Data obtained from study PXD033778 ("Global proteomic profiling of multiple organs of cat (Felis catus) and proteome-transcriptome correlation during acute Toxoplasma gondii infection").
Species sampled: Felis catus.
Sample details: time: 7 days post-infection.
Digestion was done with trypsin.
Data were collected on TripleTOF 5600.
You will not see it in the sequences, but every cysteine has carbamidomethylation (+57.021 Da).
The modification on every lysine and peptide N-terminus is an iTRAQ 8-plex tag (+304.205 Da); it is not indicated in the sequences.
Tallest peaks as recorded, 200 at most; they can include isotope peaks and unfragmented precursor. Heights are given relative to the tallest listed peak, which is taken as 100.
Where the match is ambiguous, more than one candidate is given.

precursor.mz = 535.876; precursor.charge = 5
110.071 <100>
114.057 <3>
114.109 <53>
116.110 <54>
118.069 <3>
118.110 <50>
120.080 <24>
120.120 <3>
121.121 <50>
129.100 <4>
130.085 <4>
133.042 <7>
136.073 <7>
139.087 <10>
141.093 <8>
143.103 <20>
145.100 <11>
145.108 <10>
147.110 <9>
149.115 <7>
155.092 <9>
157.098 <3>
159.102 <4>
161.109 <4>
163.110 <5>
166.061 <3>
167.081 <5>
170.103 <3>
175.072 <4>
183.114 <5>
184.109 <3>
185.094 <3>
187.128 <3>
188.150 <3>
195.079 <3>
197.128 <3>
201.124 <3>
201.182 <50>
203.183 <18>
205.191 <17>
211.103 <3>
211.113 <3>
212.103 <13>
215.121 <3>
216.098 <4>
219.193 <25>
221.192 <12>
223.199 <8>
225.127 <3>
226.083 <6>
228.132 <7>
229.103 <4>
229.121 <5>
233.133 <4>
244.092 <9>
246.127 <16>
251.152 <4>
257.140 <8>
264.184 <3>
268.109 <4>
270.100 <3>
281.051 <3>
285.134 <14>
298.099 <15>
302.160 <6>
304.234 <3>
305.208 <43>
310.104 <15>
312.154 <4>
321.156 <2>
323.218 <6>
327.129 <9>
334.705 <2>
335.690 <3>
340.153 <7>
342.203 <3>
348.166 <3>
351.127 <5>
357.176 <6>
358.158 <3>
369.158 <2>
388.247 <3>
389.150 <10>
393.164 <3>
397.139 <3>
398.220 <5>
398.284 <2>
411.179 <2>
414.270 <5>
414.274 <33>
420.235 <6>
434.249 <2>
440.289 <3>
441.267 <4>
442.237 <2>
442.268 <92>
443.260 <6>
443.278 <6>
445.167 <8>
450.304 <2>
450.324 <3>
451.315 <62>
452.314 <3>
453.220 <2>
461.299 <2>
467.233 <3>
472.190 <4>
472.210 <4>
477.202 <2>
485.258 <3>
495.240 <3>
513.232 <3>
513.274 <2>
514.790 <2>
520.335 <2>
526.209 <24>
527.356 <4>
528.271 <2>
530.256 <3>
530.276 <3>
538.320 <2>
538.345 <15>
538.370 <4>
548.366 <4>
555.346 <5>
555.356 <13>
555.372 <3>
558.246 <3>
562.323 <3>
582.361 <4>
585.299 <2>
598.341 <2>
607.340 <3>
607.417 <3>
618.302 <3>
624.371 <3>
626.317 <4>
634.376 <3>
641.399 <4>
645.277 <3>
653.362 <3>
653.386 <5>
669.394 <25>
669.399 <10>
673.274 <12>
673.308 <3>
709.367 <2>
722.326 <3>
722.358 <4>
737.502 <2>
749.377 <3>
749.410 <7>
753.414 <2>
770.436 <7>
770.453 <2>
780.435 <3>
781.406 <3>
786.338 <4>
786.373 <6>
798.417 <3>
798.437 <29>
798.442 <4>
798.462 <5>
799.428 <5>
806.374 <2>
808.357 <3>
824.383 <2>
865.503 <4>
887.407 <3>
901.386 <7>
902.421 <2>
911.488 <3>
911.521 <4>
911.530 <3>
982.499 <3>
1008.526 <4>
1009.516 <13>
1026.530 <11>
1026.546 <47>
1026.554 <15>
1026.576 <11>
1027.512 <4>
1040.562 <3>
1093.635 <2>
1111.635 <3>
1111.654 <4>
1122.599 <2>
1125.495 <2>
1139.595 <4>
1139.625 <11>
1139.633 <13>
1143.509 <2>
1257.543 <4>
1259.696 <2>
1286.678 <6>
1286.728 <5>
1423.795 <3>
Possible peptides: {"HLNEIDLFHCIDPNDSK": 0.99}
Molecular formula: C103[13C]14H183N31[15N]2O36S; Explained intensity: 43%; Bond coverage: 11 of 16; Protein: Prostaglandin E synthase 3 (PTGES3, A0ABI7X6Q5); Protein positions: 53-69; Protein's organism: Felis catus; Precursor neutral mass: 2674.344 Da; Order not shown by the fragments: H9-N14
Marked peaks:
ion	m/z
imm H	110.071
reporter ion	114.109
reporter ion	116.110
reporter ion	118.110
reporter ion	120.120
reporter ion	121.121
imm C(cam)	133.042
internal DPN	327.129
internal EID-H2O	340.153
internal IDL	342.203
internal LNE	357.176
internal EID	358.158
internal CID	389.150
internal LFH	398.220
internal HCI	411.179
a1	414.274
b1	442.268
internal FHC	445.167
y1	451.315
y1 M+1	452.314
y2-H2O	520.335
internal HCID	526.209
a2	527.356
y2	538.345
b2	555.356
internal LFHC	558.246
y8-NH3 2+	618.302
a3	641.399
y3	653.386
b3	669.399
y4-H2O	749.410
b4-H2O	780.435
b4-NH3	781.406
b4	798.442
b5	911.521
b6-H2O	1008.526
b6-NH3	1009.516
b6	1026.554
a7	1111.635
b7-NH3	1122.599
b7	1139.633
b8	1286.728